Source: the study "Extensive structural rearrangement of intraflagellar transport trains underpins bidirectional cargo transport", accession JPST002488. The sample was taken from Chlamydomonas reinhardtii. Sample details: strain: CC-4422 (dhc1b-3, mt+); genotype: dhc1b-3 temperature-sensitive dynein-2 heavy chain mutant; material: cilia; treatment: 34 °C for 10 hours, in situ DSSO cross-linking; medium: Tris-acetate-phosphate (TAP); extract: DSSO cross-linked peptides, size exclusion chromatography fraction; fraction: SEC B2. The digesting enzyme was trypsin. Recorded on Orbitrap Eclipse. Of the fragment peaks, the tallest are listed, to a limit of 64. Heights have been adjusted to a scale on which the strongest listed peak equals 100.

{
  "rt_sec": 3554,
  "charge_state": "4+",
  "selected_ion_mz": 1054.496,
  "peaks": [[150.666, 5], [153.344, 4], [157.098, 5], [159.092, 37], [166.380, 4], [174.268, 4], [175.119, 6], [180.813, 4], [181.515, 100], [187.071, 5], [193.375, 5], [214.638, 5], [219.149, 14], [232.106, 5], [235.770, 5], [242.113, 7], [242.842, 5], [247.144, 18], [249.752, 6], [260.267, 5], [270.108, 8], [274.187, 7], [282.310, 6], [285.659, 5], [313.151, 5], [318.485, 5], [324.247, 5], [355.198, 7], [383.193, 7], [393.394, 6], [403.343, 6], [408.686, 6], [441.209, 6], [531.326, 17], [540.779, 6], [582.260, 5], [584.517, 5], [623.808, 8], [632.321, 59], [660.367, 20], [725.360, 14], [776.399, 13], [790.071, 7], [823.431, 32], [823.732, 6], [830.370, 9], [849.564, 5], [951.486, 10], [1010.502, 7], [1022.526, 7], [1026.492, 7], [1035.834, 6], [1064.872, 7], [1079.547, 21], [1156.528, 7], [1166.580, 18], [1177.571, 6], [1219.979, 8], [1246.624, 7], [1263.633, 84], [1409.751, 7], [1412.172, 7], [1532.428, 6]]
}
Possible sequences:
* FVFPDGISYEGEFQDNQLTGTGVYTWPSGAQYEGTVVR | 90%
Mods: none
Calculated mass: 4213.9545 Da
Bond coverage: 14 of 37
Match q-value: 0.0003
Organism: Chlamydomonas reinhardtii
Measured neutral mass: 4213.955 Da
Residues the ladder does not order: F1-V2, F3-I7, S8-Y9, E10-T25, G34-V36
Marked peaks: 157.098 = internal GV, 159.092 = imm W, 175.119 = y1, 187.071 = internal EG, 219.149 = a2, 242.113 = internal PSG, 247.144 = b2, 270.108 = internal PDG, 274.187 = y2, 313.151 = internal PSGA, 383.193 = internal PDGI, 441.209 = internal PSGAQ, 531.326 = y5, 623.808 = y12-NH3²⁺, 632.321 = y12²⁺, 660.367 = y6, 725.360 = y13²⁺, 776.399 = b7, 823.431 = y7, 951.486 = y8, 1022.526 = y9, 1026.492 = b9, 1079.547 = y10, 1166.580 = y11, 1263.633 = y12